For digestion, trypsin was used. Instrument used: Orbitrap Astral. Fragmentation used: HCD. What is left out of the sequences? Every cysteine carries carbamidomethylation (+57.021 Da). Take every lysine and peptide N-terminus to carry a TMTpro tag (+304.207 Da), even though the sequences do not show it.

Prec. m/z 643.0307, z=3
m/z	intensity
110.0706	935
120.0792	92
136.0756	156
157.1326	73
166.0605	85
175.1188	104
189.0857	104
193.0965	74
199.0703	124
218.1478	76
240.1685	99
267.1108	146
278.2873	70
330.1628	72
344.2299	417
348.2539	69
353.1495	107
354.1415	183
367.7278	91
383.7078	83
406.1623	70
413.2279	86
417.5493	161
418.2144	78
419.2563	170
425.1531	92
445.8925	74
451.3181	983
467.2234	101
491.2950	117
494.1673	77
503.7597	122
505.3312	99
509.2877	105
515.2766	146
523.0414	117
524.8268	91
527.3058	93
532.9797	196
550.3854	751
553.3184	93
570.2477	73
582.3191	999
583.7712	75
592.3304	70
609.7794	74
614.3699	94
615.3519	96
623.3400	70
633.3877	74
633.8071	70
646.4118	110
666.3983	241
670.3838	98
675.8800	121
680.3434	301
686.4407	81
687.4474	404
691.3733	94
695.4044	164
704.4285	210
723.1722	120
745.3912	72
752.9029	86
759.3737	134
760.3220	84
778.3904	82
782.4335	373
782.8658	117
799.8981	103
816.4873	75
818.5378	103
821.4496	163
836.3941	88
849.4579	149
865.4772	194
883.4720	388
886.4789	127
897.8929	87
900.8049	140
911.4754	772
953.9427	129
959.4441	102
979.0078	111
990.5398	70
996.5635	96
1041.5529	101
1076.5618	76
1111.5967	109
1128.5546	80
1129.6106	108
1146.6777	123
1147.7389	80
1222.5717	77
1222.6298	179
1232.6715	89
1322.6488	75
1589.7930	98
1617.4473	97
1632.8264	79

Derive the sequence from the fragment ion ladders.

Precursor: m/z 643.0307; charge: 3+; neutral mass: 1926.070 Da.

y ladder, starting at 19.018 for water plus a proton, read from the C-terminus:
y1 451.3181: +432.3003 = K(+304.21)
y2 550.3854: +99.0673 = V
y3 687.4474: +137.0620 = H
y4 816.4873: +129.0399 = E
y? 1232.6715: +416.1842 = a gap (residues unknown)
Taking the last y ion from MH+ leaves 694.41 = a gap (residues unknown)

Here is the b series, read from the N-terminus and starting from a proton (1.007):
b1 419.2563: +418.2490 = N with the terminal +304.21
b2 582.3191: +163.0628 = Y
b3 695.4044: +113.0853 = L/I
b4 782.4335: +87.0291 = S
b5 911.4754: +129.0419 = E
b7 1111.5967: +200.1213 = a gap that could be L/I + S, or T + V

Putting the steps together: NYLSE[200.1213]EHVK. This is not a full sequence. Mass does not tell L from I, so L stands for either.

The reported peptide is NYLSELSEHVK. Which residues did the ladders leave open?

Gap 200.1213 -> LS (200.116)
The whole peptide comes to 1926.071 Da, against 1926.070 measured.

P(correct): 99%
Ion assignments: 110.0706 (imm. H); 136.0756 (imm. Y); 330.1628 (internal LSE); 344.2299 (y3(2+)); 354.1415 (internal SEH); 419.2563 (b1); 451.3181 (y1); 467.2234 (internal LSEH); 550.3854 (y2); 582.3191 (b2); 680.3434 (b9-H2O(2+)); 687.4474 (y3); 695.4044 (b3); 782.4335 (b4); 816.4873 (y4); 911.4754 (b5); 1111.5967 (b7); 1222.6298 (b8-H2O); 1232.6715 (y8)